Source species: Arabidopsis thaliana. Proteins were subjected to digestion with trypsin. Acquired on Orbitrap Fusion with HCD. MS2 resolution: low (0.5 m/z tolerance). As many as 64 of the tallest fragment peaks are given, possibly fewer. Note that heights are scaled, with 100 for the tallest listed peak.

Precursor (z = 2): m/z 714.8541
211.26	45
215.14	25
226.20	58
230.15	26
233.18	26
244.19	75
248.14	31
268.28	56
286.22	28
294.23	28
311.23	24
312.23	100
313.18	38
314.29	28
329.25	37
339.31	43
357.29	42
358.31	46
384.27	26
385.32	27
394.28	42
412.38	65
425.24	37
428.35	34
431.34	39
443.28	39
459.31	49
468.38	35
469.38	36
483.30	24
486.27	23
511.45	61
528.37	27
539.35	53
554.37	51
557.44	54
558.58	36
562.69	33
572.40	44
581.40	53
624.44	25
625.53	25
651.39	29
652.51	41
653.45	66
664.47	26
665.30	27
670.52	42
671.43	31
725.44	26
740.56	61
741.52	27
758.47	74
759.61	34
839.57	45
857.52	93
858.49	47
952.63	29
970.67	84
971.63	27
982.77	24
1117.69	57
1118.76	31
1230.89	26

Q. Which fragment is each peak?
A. 443.28 is y4, 857.52 is y8, 970.67 is y9 +L, 1117.69 is y10 +F, 1230.89 is y11 +L, 664.47 is y12++ +P, 312.23 is b3 +TPL, 459.31 is b4 +F, 952.63 is y9-H2O, 294.23 is b3-H2O, 572.40 is y5 or b5, 858.49 is y8 isotope, 971.63 is y9 isotope, 1118.76 is y10 isotope

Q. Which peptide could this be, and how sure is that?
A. TPLFLGLDEHTAD
Est. probability: 99%

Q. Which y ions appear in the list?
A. y4, y8, y9, y10, y11 and y12.

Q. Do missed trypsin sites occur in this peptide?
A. Zero.

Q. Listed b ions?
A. b3 and b4.

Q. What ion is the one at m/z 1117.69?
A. m/z 1117.69 corresponds to y10, i.e. the last 10 residues (FLGLDEHTAD), charge 1+.